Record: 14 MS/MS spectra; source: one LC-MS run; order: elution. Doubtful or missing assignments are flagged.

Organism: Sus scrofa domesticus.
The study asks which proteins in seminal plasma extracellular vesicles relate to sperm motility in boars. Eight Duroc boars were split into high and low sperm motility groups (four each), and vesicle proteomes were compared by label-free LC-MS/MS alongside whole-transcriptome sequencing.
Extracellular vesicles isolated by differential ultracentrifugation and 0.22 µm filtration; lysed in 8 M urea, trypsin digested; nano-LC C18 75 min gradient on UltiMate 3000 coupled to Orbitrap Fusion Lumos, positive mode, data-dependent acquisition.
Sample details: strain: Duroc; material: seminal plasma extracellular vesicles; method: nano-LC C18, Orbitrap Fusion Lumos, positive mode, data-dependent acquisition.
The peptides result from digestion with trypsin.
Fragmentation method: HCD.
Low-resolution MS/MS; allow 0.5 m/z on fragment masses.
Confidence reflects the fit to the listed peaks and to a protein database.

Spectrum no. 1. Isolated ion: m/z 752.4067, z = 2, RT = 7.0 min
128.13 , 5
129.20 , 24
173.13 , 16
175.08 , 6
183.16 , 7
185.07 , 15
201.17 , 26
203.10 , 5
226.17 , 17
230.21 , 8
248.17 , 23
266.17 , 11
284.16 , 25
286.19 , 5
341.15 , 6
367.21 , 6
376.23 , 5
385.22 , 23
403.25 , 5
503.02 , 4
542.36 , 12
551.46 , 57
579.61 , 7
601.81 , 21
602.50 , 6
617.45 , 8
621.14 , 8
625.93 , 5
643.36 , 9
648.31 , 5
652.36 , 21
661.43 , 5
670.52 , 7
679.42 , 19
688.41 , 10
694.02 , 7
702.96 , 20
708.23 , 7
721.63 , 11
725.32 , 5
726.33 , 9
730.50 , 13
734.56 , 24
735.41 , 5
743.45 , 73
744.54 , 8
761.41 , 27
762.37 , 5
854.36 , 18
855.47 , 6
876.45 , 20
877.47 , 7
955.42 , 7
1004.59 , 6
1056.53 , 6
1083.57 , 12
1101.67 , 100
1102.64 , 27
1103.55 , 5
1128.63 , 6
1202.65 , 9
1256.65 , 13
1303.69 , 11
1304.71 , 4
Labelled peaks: 248.17 is y2 | 376.23 is y3 | 617.45 is y6 | 761.41 is y8 | 876.45 is y9 | 1004.59 is y10 | 503.02 is y10++ | 1101.67 is y11 | 551.46 is y11++ | 1202.65 is y12 | 601.81 is y12++ | 1303.69 is y13 | 652.36 is y13++ | 702.96 is y14++ | 201.17 is b2 | 403.25 is b4 | 1128.63 is b12 | 1256.65 is b13 | 679.42 is b14++ | 129.20 is y1-H2O | 230.21 is y2-H2O | 1083.57 is y11-H2O | 643.36 is y13-H2O++ | 183.16 is b2-H2O | 284.16 is b3-H2O | 385.22 is b4-H2O | 725.32 is b7-H2O | 726.33 is b7-NH3 | 173.13 is a2 | 542.36 is y5-H2O or y11-H2O++ | 743.45 is precursor-H2O++ | 762.37 is y8 isotope | 877.47 is y9 isotope | 1102.64 is y11 isotope | 1304.71 is y13 isotope
Likeliest peptide: VTTTPKN(deam)GSGPSKTK
Certainty: near certain
Other possibilities: none in contention
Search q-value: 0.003

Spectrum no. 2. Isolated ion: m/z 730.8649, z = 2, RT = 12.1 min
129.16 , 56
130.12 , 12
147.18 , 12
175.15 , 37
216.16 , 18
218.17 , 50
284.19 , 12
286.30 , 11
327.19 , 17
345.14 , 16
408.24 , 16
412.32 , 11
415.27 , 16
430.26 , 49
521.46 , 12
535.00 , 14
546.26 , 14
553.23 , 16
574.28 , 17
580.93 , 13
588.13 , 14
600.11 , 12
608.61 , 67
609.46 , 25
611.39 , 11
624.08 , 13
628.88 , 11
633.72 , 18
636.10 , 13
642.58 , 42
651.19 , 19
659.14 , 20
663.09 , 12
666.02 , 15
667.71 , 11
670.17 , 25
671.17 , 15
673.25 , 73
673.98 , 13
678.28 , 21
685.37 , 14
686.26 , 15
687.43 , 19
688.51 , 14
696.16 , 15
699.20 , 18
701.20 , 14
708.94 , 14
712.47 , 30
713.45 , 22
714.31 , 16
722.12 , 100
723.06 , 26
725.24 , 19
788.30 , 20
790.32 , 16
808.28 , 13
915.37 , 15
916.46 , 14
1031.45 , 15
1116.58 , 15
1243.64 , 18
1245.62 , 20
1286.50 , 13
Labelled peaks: 147.18 is y1 | 218.17 is y2 | 430.26 is y4 | 788.30 is y8 | 916.46 is y9 | 1116.58 is y11 | 1245.62 is y12 | 687.43 is y13++ | 216.16 is b2 | 345.14 is b3 | 673.25 is b6 | 1031.45 is b10 | 1243.64 is b12 | 129.16 is y1-H2O | 412.32 is y4-H2O | 327.19 is b3-H2O | 415.27 is b4-NH3 | 722.12 is precursor-H2O++
Likeliest peptide: SKESLQEAGTPN(deam)AK
Certainty: near certain
Other possibilities: none in contention
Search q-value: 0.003

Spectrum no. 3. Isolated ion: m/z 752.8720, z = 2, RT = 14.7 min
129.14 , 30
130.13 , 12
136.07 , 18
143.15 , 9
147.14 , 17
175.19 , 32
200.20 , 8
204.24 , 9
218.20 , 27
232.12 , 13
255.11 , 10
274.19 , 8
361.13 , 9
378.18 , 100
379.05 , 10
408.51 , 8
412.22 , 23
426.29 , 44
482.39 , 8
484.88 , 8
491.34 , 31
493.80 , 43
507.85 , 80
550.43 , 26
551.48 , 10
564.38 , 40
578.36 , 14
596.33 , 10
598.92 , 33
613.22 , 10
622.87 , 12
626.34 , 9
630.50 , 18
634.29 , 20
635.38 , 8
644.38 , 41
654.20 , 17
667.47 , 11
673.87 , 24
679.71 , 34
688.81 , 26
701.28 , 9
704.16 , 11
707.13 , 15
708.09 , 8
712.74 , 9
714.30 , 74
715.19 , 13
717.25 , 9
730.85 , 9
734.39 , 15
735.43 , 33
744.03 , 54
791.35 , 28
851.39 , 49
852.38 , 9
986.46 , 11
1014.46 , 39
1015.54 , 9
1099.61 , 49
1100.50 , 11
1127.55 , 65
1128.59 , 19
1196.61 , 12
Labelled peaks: 147.14 is y1 | 218.20 is y2 | 378.18 is y3 | 491.34 is y4 | 654.20 is y5 | 791.35 is y6 | 714.30 is b7 | 851.39 is b8 | 426.29 is b8++ | 1014.46 is b9 | 507.85 is b9++ | 1127.55 is b10 | 564.38 is b10++ | 644.38 is b11++ | 679.71 is b12++ | 129.14 is y1-H2O | 361.13 is y3-NH3 | 143.15 is a2 | 986.46 is a9 | 200.20 is a3 or y2-H2O | 744.03 is precursor-H2O++ | 136.07 is immonium Y | 379.05 is y3 isotope | 715.19 is b7 isotope | 852.38 is b8 isotope | 1015.54 is b9 isotope | 1128.59 is b10 isotope
Likeliest peptide: GLGQRSDHYIC(cam)AK
Certainty: near certain
Other possibilities: none in contention
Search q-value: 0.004
Source protein: Beta-defensin 1 (DEFB1, Q6R953)
Location: 27-39
Cleavage: one end was not made by the enzyme

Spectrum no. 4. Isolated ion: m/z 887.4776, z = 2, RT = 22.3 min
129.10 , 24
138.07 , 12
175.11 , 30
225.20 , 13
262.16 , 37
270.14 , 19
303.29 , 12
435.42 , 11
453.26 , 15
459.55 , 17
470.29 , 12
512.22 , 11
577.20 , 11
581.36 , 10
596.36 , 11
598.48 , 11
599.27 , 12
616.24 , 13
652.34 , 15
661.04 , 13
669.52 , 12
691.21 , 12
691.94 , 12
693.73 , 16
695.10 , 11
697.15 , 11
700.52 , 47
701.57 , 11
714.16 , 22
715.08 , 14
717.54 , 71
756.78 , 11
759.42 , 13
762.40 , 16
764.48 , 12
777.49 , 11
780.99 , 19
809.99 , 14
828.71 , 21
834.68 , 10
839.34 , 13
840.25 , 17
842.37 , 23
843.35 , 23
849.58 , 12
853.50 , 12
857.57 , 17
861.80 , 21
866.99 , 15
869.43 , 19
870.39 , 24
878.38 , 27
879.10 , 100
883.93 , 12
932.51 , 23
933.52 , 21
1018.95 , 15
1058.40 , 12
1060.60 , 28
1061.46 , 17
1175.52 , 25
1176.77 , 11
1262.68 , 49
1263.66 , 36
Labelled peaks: 175.11 is y1 | 717.54 is y6 | 932.51 is y8 | 1060.60 is y9 | 1175.52 is y10 | 1262.68 is y11 | 700.52 is y12++ | 262.16 is b2 | 512.22 is b4 | 599.27 is b5 | 714.16 is b6 | 842.37 is b7 | 270.14 is y2-H2O | 581.36 is b5-H2O | 878.38 is precursor-H2O++ | 1061.46 is y9 isotope | 1263.66 is y11 isotope
Likeliest peptide: FNLHSDKSKPGQFIR
Certainty: near certain
Other possibilities: none in contention
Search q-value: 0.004
Cleavage: one end was not made by the enzyme

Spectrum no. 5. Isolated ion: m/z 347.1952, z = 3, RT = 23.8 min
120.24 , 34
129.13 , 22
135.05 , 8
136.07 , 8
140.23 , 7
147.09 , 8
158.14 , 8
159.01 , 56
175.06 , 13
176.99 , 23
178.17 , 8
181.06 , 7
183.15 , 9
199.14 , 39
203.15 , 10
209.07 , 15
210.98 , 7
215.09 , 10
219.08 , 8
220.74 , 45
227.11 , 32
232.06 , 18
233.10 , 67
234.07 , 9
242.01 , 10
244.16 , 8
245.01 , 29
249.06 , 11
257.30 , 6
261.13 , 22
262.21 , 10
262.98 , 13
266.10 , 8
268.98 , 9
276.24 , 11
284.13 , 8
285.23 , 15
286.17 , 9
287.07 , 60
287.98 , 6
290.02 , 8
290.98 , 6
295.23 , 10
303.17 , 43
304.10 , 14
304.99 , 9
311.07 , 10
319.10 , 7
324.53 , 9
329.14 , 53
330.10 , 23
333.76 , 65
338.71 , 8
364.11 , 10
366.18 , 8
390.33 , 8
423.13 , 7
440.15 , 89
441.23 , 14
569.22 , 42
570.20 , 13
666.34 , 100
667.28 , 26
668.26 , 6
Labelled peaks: 175.06 is y1 | 232.06 is y2 | 303.17 is y3 | 440.15 is y4 | 220.74 is y4++ | 569.22 is y5 | 285.23 is y5++ | 666.34 is y6 | 333.76 is y6++ | 390.33 is y7++ | 261.13 is b2 | 158.14 is y1-NH3 | 215.09 is y2-NH3 | 423.13 is y4-NH3 | 227.11 is b4-H2O++ | 233.10 is a2 | 120.24 is immonium F | 441.23 is y4 isotope | 570.20 is y5 isotope | 667.28 is y6 isotope
Likeliest peptide: IFLPEHAGR
Certainty: near certain
Other possibilities: none in contention
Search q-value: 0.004
Source protein: Basigin (BSG, A0A0B8RT65)
Location: 88-96
Cleavage: one end was not made by the enzyme

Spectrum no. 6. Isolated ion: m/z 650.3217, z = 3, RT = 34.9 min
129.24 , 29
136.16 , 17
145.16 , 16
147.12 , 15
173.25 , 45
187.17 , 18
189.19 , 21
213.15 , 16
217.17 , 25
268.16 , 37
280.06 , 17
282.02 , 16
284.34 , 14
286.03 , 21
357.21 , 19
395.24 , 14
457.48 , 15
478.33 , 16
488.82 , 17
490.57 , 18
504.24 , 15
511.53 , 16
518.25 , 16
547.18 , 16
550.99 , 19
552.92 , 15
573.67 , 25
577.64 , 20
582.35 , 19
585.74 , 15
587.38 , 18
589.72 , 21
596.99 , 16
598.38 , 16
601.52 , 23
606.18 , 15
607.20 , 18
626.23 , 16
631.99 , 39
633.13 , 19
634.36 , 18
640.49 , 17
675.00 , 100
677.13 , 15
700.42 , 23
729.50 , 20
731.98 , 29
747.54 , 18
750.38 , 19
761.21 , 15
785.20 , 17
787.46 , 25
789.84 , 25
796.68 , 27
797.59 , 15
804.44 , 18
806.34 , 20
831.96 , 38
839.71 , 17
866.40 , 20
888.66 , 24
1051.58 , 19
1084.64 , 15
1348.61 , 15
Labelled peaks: 147.12 is y1 | 518.25 is y5 | 395.24 is y7++ | 1051.58 is y9 | 1348.61 is y12 | 675.00 is y12++ | 731.98 is y13++ | 796.68 is y14++ | 831.96 is y15++ | 888.66 is y16++ | 173.25 is b2 | 357.21 is b4 | 129.24 is y1-H2O | 187.17 is y2-NH3 | 268.16 is b3-H2O | 145.16 is a2
Likeliest peptide: ATLAENPSLFDDREGKGQ with an M+1 precursor
Certainty: near certain
Other possibilities: none in contention
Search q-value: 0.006
Source protein: Proline rich 15 like (PRR15L, A0A8D0JLX6)
Location: 83-100

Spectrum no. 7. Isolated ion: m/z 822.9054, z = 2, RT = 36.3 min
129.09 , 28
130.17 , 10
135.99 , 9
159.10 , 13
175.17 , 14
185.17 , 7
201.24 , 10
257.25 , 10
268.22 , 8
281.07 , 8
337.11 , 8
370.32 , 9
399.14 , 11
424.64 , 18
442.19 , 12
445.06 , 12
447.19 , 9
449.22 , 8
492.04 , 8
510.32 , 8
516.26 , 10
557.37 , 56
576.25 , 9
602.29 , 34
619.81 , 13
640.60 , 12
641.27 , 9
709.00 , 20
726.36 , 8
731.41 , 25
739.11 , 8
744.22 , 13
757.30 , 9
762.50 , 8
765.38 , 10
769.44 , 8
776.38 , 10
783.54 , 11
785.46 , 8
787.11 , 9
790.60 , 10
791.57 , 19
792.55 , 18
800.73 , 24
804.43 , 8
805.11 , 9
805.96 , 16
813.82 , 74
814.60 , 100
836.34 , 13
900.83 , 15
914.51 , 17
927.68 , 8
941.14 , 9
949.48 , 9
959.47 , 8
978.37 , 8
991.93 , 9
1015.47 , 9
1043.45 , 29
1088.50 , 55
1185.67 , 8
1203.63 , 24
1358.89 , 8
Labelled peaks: 175.17 is y1 | 602.29 is y4 | 731.41 is y5 | 959.47 is y7 | 1088.50 is y8 | 1203.63 is y9 | 185.17 is b1 | 442.19 is b3 | 557.37 is b4 | 785.46 is b6 | 914.51 is b7 | 1043.45 is b8 | 1185.67 is y9-H2O | 813.82 is precursor-H2O++ | 159.10 is immonium W
Likeliest peptide: (fo)-RKEDEVEEWQLR
Certainty: likely
Other possibilities: none in contention

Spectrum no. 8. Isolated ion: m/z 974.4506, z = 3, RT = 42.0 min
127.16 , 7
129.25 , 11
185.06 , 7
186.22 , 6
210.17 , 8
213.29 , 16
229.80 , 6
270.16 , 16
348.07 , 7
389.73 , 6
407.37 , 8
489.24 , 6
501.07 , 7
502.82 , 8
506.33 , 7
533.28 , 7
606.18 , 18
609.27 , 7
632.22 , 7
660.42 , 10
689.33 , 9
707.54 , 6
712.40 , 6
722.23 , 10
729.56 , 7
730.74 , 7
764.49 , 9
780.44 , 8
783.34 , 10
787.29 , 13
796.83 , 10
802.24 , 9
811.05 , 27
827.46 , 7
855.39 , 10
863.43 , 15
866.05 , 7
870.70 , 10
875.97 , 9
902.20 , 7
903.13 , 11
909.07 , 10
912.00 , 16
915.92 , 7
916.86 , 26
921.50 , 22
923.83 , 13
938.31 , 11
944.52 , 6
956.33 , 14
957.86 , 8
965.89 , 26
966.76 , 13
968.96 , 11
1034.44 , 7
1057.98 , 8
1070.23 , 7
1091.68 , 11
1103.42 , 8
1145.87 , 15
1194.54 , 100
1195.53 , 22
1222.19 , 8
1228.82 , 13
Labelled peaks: 606.18 is y5 | 729.56 is y13++ | 811.05 is y14++ | 1145.87 is y21++ | 1194.54 is y22++ | 921.50 is y25+++ | 1091.68 is b21-H2O++ | 916.86 is b18++ or y16++
Likeliest peptide: TGPDYPGSLAEPDYPGSQRNPDYPGNR with an M+1 precursor
Certainty: likely
Other possibilities: none in contention

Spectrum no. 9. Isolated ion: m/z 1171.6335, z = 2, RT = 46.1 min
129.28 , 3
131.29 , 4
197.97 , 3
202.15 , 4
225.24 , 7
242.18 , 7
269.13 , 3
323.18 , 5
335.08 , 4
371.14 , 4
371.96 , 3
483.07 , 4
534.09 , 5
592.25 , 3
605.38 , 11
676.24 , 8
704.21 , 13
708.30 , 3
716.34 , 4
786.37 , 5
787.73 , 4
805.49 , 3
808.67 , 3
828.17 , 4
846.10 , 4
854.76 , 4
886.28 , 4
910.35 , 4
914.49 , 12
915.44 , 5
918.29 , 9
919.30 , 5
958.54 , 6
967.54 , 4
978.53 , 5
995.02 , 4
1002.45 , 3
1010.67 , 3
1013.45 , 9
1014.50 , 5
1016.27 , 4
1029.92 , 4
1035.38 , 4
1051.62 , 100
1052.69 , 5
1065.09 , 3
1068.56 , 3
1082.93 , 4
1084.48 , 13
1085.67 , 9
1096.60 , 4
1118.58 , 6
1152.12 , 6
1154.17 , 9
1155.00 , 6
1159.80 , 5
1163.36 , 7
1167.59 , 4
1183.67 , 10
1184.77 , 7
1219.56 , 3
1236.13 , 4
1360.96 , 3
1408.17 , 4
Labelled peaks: 786.37 is y7 | 914.49 is y8 | 1013.45 is y9 | 1183.67 is y11 | 242.18 is b2 | 225.24 is b2-NH3 | 1084.48 is y10 or b21++ | 915.44 is y8 isotope | 1014.50 is y9 isotope | 1184.77 is y11 isotope
Likeliest peptide: LQPGSEYAVTLVAVKGNQQSPR
Certainty: very likely
Other possibilities: none in contention
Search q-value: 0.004
Cleavage: one end was not made by the enzyme

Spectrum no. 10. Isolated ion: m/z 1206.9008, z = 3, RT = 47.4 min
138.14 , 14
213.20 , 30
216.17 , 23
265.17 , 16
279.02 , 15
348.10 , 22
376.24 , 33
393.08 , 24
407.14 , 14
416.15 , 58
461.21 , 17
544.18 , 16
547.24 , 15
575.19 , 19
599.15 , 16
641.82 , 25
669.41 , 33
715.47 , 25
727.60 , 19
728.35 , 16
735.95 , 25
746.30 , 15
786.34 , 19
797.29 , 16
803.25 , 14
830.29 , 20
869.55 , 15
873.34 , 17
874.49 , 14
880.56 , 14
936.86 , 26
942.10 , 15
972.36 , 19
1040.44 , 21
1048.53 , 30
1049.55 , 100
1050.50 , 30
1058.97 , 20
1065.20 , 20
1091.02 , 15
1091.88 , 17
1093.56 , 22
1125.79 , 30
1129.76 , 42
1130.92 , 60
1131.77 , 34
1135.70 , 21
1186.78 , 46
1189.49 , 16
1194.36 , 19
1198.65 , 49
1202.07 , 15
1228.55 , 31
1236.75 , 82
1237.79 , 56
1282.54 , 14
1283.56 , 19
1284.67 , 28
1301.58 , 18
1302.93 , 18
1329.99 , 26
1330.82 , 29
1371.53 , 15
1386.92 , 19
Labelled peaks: 416.15 is y4 | 544.18 is y5 | 873.34 is y8 | 1282.54 is y13 | 641.82 is y13++ | 735.95 is y15++ | 1048.53 is y22++ | 972.36 is y30+++ | 216.17 is b2 | 830.29 is b8-H2O
Likeliest peptide: TNPDYLGSLGEPDYPGAQGNTTSPGPSAKSNQPGSR with an M+1 precursor
Certainty: toss-up
Other possibilities: TNPDYLGSLGEPDYPGAQGNTTSPGPSAKSN(deam)QPGSR (long shot); TNPDYLGSLGEPDYPGAQGN(deam)TTSPGPSAKSNQPGSR (long shot)

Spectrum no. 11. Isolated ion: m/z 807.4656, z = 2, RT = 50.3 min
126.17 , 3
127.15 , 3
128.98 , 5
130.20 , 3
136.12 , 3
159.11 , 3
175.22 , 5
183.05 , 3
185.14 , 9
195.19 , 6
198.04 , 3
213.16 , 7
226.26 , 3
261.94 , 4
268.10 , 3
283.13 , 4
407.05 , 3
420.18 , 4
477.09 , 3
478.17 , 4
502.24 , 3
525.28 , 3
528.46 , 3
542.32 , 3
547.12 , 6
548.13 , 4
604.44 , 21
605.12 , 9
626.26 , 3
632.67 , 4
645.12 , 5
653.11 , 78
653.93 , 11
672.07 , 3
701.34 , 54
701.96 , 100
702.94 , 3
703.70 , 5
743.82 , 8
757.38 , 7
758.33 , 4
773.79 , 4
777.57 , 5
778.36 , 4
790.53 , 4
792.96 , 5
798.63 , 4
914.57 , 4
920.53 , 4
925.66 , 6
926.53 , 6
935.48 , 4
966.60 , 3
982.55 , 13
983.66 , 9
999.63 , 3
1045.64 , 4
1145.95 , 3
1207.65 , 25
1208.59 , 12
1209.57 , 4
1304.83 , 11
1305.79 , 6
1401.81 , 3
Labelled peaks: 175.22 is y1 | 757.38 is y6 | 925.66 is y8 | 982.55 is y9 | 1207.65 is y11 | 1304.83 is y12 | 653.11 is y12++ | 1401.81 is y13 | 701.34 is y13++ | 213.16 is b2 | 195.19 is b2-H2O | 185.14 is a2 | 604.44 is a6 or y11++ | 798.63 is precursor-H2O++ | 758.33 is y6 isotope | 983.66 is y9 isotope | 1208.59 is y11 isotope | 1305.79 is y12 isotope
Likeliest peptide: VLPPPQGPAPIPFQR
Certainty: near certain
Other possibilities: none in contention
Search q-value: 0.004
Cleavage: one end was not made by the enzyme

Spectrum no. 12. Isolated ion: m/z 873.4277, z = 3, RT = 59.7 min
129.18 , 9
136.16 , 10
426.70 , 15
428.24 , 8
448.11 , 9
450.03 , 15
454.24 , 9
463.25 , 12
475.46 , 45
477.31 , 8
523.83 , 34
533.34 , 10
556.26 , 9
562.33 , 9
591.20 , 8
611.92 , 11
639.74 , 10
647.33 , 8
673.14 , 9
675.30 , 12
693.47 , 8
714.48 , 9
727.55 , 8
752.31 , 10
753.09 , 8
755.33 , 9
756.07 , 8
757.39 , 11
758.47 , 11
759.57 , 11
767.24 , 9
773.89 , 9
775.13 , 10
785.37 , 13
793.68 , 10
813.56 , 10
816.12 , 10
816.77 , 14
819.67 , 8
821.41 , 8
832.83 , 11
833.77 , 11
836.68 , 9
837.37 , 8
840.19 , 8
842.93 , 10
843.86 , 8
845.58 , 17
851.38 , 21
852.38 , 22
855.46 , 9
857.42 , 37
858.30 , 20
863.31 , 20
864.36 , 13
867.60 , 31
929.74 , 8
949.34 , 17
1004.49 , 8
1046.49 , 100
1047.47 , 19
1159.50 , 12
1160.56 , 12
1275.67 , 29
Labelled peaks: 477.31 is y5 | 755.33 is y7 | 852.38 is y8 | 426.70 is y8++ | 949.34 is y9 | 475.46 is y9++ | 1046.49 is y10 | 523.83 is y10++ | 1159.50 is y11 | 448.11 is b5 | 562.33 is b6 | 675.30 is b7 | 1160.56 is b11 | 1275.67 is b12 | 647.33 is a7 | 867.60 is precursor-H2O+++ | 136.16 is immonium Y | 1047.47 is y10 isotope
Likeliest peptide: (fo)-SSSTGNLLDKEDLALPPPDYGSASR
Certainty: likely
Other possibilities: none in contention

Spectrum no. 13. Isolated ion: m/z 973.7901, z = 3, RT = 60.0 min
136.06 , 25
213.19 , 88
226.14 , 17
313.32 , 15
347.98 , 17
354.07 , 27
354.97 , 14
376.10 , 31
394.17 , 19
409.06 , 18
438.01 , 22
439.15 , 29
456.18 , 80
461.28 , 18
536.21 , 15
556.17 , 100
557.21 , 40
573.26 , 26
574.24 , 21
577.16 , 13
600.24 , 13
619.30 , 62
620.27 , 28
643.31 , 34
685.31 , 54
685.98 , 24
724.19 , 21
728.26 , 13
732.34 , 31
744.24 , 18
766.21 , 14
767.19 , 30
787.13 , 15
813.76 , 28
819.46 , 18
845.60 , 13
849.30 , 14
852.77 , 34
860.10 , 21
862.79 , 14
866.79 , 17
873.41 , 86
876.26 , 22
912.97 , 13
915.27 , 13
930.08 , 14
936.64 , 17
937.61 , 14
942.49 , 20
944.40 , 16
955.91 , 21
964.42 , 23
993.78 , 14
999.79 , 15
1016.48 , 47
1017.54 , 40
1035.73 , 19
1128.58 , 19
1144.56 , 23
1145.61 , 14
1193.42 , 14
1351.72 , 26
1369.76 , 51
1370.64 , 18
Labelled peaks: 556.17 is y6 | 643.31 is y7 | 744.24 is y8 | 1016.48 is y11 | 1144.56 is y12 | 1369.76 is y15 | 685.31 is y15++ | 767.19 is y16++ | 873.41 is y18++ | 456.18 is b4 | 619.30 is b5 | 732.34 is b6 | 876.26 is b8 | 852.77 is b16++ | 1351.72 is b27++ | 942.49 is y10-NH3 | 226.14 is b2-H2O | 439.15 is b4-NH3 | 136.06 is immonium Y | 557.21 is y6 isotope | 620.27 is b5 isotope | 1145.61 is y12 isotope | 1370.64 is y15 isotope
Likeliest peptide: (fo)-TNPDYLGSLGEPDYPGAQGNTTSPGPSAK
Certainty: very likely
Other possibilities: none in contention
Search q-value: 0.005

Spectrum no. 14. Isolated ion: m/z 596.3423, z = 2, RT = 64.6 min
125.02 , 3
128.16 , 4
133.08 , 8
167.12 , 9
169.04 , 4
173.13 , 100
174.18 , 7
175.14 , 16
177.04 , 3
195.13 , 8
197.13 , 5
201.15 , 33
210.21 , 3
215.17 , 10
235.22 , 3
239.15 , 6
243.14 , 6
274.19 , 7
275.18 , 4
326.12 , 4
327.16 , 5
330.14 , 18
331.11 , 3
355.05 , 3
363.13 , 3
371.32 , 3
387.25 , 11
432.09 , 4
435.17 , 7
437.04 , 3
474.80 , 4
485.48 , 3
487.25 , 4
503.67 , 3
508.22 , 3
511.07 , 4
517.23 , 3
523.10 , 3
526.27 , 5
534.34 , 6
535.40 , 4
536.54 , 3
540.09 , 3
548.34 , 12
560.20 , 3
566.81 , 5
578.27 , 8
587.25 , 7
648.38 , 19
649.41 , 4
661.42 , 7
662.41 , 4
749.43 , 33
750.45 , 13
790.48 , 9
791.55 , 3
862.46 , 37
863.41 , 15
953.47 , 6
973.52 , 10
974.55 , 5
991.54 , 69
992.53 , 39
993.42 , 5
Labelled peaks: 175.14 is y1 | 274.19 is y2 | 387.25 is y3 | 534.34 is y4 | 648.38 is y5 | 749.43 is y6 | 862.46 is y7 | 991.54 is y8 | 201.15 is b2 | 330.14 is b3 | 517.23 is y4-NH3 | 973.52 is y8-H2O | 526.27 is b5-H2O | 173.13 is a2 | 649.41 is y5 isotope | 750.45 is y6 isotope | 863.41 is y7 isotope | 992.53 is y8 isotope
Likeliest peptide: SIELTNFLVR
Certainty: near certain
Other possibilities: none in contention
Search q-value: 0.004
Cleavage: one end was not made by the enzyme